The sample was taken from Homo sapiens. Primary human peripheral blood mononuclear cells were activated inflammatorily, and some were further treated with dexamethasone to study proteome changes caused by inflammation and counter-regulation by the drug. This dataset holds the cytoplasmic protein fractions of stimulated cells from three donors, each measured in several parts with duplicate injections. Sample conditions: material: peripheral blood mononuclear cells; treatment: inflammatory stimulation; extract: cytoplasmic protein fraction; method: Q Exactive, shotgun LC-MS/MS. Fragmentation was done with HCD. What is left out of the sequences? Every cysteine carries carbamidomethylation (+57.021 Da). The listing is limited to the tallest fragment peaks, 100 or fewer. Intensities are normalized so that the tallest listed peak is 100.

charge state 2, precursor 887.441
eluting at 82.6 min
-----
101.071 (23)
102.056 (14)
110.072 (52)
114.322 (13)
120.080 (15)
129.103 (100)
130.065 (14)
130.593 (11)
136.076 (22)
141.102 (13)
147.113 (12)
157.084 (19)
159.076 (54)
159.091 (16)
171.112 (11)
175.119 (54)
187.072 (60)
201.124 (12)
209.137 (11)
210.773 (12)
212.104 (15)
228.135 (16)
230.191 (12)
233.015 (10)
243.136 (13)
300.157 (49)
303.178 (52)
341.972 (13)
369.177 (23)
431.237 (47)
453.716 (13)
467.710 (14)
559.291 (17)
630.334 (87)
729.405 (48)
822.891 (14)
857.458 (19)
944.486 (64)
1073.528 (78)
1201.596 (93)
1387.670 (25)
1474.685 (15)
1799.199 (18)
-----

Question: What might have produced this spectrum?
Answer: DALSSVQESQVAQQARG - almost certain

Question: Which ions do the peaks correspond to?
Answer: 101.071: imm. Q | 102.056: imm. E | 159.076: a2 | 171.112: internal VA | 187.072: b2 | 201.124: internal LS | 228.135: internal VQ | 300.157: b3 | 303.178: y3 | 369.177: b4-H2O | 431.237: y4 | 559.291: y5 | 630.334: y6 | 729.405: y7 | 857.458: y8 | 944.486: y9 | 1073.528: y10 | 1201.596: y11 | 1387.670: y13

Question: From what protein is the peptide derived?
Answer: Apolipoprotein C-III (APOC3, P02656), residues 45 to 61.

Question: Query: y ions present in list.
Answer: y3, y4, y5, y6, y7, y8, y9, y10, y11 and y13.

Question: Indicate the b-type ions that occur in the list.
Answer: b2 and b3.